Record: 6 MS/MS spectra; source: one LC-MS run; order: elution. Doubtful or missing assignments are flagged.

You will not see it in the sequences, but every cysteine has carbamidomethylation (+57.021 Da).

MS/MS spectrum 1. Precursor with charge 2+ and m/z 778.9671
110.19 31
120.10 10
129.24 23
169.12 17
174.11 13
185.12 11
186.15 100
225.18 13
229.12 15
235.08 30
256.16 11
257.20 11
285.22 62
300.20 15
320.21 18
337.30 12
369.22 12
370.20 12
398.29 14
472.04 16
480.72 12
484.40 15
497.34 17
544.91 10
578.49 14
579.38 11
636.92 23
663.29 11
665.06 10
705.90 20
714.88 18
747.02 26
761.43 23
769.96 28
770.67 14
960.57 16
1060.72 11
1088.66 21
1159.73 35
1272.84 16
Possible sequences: unassigned

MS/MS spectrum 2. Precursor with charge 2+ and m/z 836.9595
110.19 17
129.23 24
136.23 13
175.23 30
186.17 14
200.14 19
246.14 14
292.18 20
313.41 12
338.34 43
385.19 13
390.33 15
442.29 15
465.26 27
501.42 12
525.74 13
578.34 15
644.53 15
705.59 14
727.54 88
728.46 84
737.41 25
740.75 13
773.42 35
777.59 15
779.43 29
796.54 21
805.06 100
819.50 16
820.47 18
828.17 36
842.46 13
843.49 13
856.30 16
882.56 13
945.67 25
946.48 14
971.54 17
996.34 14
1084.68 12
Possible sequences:
* KAIEM[Oxidation]LKDPEVVQR at M+1 | very strong, 99%
Matched peaks:
m/z 175.23: y1
m/z 200.14: b2
m/z 313.41: b3
m/z 442.29: b4
m/z 501.42: y4
m/z 727.54: y6
m/z 842.46: y7
m/z 945.67: b8
m/z 946.48: b8 iso1

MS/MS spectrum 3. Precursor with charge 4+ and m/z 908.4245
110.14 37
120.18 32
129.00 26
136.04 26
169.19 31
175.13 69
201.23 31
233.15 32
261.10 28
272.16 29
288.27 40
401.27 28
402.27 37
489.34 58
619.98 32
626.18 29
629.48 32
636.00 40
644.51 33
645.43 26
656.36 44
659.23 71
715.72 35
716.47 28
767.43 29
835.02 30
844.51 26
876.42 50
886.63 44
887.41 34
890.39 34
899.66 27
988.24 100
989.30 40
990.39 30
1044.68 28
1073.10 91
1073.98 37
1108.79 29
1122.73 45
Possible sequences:
* VRDEFETFFHRPQTLALGVCN[Deamidated]GCQMM[Oxidation]SNLR | weak, 40%
* VRDEFETFFHRPQTLALGVCNGCQM[Oxidation]MSNLR at M+1 | very weak, 25%
* VRDEFETFFHRPQTLALGVCNGCQMM[Oxidation]SNLR at M+1 | very weak, 20%
* none of these | very weak, 15%
Matched peaks (best match):
m/z 110.14: Imm-H
m/z 120.18: Imm-F
m/z 129.00: b2++
m/z 175.13: y1
m/z 288.27: y2
m/z 402.27: y3
m/z 489.34: y4
m/z 659.23: b16+++
m/z 715.72: b18+++
m/z 767.43: y6
m/z 988.24: b16++
m/z 1044.68: b17++ or y26+++
m/z 1073.10: b18++
m/z 1122.73: b19++

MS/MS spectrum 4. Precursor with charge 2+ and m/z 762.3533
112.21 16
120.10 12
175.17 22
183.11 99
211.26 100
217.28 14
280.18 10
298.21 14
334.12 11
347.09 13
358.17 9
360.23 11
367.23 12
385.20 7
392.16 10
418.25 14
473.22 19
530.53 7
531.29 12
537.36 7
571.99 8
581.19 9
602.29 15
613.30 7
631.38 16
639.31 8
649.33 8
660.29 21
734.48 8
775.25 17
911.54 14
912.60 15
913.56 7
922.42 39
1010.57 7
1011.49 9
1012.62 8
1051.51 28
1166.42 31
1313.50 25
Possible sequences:
* [Delta:H(2)C(2)]-LAFDEFDELAGDR | strong, 85%
* none of these | very weak, 15%
Precursor error: -1.3 ppm
Matched peaks:
m/z 112.21: a1
m/z 120.10: Imm-F
m/z 175.17: y1
m/z 183.11: a2
m/z 211.26: b2
m/z 347.09: y3
m/z 358.17: b3
m/z 418.25: y4
m/z 473.22: b4
m/z 531.29: y5
m/z 602.29: b5
m/z 660.29: y6
m/z 775.25: y7
m/z 922.42: y8
m/z 1051.51: y9
m/z 1166.42: y10
m/z 1313.50: y11

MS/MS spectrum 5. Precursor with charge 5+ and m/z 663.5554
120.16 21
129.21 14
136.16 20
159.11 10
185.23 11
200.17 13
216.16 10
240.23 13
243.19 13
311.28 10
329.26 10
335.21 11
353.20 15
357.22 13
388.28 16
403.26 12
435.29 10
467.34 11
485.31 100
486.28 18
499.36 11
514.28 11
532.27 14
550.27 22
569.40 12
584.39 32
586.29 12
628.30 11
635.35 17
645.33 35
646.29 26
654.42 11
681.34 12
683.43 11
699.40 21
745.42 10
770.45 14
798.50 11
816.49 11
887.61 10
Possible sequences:
* EQISQLVAQYANEALSPKPFVAGTSVVPPSGK at M+1 | strong, 90%
Matched peaks:
m/z 120.16: Imm-F
m/z 136.16: Imm-Y
m/z 243.19: y5++
m/z 353.20: b3-H2O
m/z 388.28: y4
m/z 485.31: y5
m/z 486.28: y5 iso1
m/z 584.39: y6
m/z 586.29: b5
m/z 681.34: b6-H2O
m/z 683.43: y7
m/z 699.40: b6
m/z 770.45: y8
m/z 798.50: b7

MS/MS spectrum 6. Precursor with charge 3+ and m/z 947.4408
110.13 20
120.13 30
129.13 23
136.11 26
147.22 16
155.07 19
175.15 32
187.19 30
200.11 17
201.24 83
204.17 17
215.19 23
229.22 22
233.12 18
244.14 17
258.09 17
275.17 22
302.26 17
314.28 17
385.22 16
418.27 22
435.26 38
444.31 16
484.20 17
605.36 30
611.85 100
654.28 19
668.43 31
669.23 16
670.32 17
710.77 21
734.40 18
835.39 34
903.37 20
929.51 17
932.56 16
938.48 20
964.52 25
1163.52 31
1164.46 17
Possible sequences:
* DIPGFCTFMEHDLLAQETEGLPYR at M+1 | strong, 90%
Matched peaks:
m/z 110.13: Imm-H
m/z 120.13: Imm-F
m/z 136.11: Imm-Y
m/z 175.15: y1
m/z 201.24: a2
m/z 229.22: b2
m/z 418.27: y3-NH3 or y7++
m/z 435.26: y3
m/z 605.36: y5
m/z 668.43: b11++
m/z 734.40: y6
m/z 835.39: y7
m/z 929.51: b16-H2O++
m/z 938.48: b8 or b16++
m/z 964.52: y8
m/z 1163.52: y10
m/z 1164.46: y10 iso1

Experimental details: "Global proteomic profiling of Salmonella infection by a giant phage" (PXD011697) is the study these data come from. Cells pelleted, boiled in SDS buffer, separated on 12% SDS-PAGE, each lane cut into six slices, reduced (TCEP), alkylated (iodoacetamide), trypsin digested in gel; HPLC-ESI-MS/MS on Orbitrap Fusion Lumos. The sample: organism: Salmonella enterica serovar Typhimurium; material: cells; medium: M9CA medium with glucose. The protein sample was treated with trypsin for digestion. Instrument of acquisition: Orbitrap Fusion Lumos. Fragments were measured at unit resolution, so match them within 0.5 m/z.